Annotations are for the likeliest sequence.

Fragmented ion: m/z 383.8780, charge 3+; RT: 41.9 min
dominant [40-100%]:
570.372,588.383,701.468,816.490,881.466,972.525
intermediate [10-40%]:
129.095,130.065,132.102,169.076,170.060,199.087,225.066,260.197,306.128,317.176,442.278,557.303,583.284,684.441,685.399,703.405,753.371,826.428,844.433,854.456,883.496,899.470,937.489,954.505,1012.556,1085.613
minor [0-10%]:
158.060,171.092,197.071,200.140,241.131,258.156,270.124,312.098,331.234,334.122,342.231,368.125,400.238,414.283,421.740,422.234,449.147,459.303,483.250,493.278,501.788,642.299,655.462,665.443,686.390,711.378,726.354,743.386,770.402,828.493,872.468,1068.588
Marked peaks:
y1 +L: 132.102
y2 +K: 260.197
y3 +A: 331.234
y6 +TRI: 701.468
y7 +D: 816.490
y8 2+ +W: 501.788
b2 +M[+15.9949]W: 334.122
b3 +D: 449.147
y6-NH3: 684.441
y6-H2O 2+: 342.231
y7-NH3 2+: 400.238
y8-NH3 2+: 493.278
b2-CH4SO: 270.124
b5-CH4SO: 642.299
a2: 306.128
int TRIA: 442.278
Assignment: M[+15.9949]WDTRIAKL - 0.99
Chemical formula: C51H84N14O14S
Calculated monoisotopic mass: 1148.6012 Da
Precursor mass error: +9.5 ppm
Share of listed intensity explained: 30%
Bonds covered: 6 of 8
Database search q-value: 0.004
Protein match: DNA replication complex GINS protein PSF2 (GINS2, Q9Y248)
Location: 120-128
Observed mass: 1148.612 Da

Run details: Sample origin: Homo sapiens. The sample: strain: C1R.B*35:01; material: B-lymphoblastoid cells; genotype: transfected with HLA-B*35:01; treatment: uninfected; extract: HLA class I peptides immunopurified with W6/32 antibody; fraction: pool 3. The peptides were measured without protease digestion. Mass spectrometer: Q Exactive.